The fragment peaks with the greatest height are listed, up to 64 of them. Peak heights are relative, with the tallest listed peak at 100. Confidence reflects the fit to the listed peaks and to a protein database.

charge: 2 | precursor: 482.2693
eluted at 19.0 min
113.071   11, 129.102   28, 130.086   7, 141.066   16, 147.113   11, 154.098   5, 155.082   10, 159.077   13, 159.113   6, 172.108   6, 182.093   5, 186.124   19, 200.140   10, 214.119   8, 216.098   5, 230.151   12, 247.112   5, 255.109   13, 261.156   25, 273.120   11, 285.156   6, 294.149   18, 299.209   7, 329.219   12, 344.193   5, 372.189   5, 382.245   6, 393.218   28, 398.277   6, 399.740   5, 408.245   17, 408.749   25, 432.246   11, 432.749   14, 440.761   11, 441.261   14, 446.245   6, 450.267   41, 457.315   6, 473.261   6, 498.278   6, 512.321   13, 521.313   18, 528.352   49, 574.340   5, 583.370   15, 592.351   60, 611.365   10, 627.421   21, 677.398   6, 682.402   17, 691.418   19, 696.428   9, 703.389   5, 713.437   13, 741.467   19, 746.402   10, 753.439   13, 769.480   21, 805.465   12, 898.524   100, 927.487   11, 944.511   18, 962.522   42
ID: GTNVAKVM[+15.9949]K (prob. 0.99)
Molecular formula: C40H74N12O13S | Calculated monoisotopic mass: 962.5219 Da | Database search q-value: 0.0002 | Protein: Apolipoprotein L2 (APOL2, Q9BQE5) | Protein positions: 188-196
Ions assigned: y5 at 592.351, y5-CH4SO at 528.352, parent-CH4SO²⁺ at 450.267, y1-H2O at 129.102, y3 at 393.218, y6-CH4SO at 627.421, y6 at 691.418, y7-CH4SO at 741.467, y2 at 294.149, y4 at 521.313, b2-H2O at 141.066, b3-H2O at 255.109, b2 at 159.077, y2-CH4SO at 230.151, y7 at 805.465, y3-CH4SO at 329.219, y1 at 147.113, b3 at 273.120, VAK internal at 299.209, y1-NH3 at 130.086, AKVM[+15.9949] internal at 446.245, parent-H2O²⁺ at 473.261, y4-CH4SO at 457.315, NVA internal at 285.156, VAKV internal at 398.277, a4 at 344.193, b4 at 372.189

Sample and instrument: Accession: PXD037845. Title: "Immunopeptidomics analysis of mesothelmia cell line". Sample organism: Homo sapiens. The peptides went into the measurement without being digested by a protease. Tandem mass spectra were obtained on Orbitrap Fusion.